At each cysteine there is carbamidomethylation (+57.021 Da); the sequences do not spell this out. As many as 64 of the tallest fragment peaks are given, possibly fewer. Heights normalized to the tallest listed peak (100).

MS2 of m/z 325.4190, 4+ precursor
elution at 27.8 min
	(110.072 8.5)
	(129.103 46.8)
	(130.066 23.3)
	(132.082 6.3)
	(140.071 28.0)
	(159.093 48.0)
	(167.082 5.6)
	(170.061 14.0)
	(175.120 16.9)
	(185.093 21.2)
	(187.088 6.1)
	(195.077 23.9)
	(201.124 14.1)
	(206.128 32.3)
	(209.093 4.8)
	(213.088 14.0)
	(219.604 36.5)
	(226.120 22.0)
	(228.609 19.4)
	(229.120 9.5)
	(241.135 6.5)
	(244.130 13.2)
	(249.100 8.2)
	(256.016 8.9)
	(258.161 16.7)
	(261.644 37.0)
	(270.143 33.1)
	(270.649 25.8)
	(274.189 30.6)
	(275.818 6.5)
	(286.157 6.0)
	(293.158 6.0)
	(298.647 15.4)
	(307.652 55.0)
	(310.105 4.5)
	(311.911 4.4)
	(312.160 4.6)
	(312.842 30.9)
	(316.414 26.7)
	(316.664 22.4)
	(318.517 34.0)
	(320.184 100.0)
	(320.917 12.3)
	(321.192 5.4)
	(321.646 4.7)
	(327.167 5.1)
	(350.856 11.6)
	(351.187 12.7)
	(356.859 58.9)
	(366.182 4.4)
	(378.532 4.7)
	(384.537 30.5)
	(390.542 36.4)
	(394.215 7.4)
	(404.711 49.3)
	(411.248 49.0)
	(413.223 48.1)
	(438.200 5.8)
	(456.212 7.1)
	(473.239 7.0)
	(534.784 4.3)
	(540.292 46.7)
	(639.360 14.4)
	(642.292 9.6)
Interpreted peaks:
  110.072 imm(H)
  159.093 imm(W)
  175.120 y1
  201.124 internal VE-CO
  206.128 y3++
  213.088 b2-H2O
  228.609 b4-H2O++
  229.120 internal VE
  244.130 internal DK
  258.161 internal WV-CO
  261.644 y4-H2O++
  270.649 y4++
  274.189 y2
  275.818 y6+++
  286.157 internal WV
  293.158 y9++++
  318.517 y7+++
  320.184 y5++
  320.917 precursor-H2O++++
  321.646 b5-H2O++
  356.859 y8+++
  366.182 internal VEH
  390.542 y9+++
  404.711 y6-NH3++
  411.248 y3
  413.223 y6++
  456.212 b4-H2O
  534.784 y8++
  540.292 y4
  639.360 y5
  642.292 b5-H2O
Best candidate: ETDKWVEHVR
Confidence in the match: 99%
Mods: none; Chemical formula: C57H87N17O18; Precursor mass error: +4.1 ppm; Share of listed intensity explained: 59%; Bond coverage: 9 of 9; Organism: Homo sapiens; Residues whose order the peaks leave open: none

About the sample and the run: The sample originates from Homo sapiens. Proteins were cut into peptides with trypsin. Fragmentation used: HCD.